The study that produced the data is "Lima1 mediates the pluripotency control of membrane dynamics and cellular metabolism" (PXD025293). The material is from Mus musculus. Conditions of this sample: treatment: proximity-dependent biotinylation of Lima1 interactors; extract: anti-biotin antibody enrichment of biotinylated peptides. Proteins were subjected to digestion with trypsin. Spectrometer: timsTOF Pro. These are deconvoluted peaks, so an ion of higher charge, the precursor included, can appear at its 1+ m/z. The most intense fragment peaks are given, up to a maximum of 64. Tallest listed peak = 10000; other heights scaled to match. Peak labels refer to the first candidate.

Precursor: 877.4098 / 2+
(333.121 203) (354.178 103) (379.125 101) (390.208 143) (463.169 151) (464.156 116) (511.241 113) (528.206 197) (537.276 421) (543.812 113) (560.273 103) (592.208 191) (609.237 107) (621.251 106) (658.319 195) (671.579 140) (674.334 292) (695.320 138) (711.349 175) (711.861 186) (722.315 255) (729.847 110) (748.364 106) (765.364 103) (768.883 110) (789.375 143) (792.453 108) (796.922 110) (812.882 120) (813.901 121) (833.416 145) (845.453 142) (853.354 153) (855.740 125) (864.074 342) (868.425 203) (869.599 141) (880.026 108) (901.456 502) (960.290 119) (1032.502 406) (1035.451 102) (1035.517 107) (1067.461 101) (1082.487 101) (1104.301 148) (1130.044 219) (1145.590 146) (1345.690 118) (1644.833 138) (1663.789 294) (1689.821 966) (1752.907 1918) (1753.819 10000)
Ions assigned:
- y3 +SQR, 390.21
- y4 +F, 537.28
- y5 +H, 674.33
- y7 +LN, 901.46
- y8 +M, 1032.50
- y9 +I, 1145.59
- y11^2 +EF, 711.35
- b3 +M[+15.9949]NA, 333.12
- b5 +EF, 609.24
- b6 +I, 722.32
- b7 +M, 853.35
- b5-NH3, 592.21
- b6-CH4SO, 658.32
Candidates, best first:
1) M[+15.9949]NAEFIMLNHFSQR (fairly confident)
Molecular formula: C76H116N22O22S2
Explained intensity: 15%
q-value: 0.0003
From protein: Zinc phosphodiesterase ELAC protein 2 (Elac2, Q80Y81)
Species: Mus musculus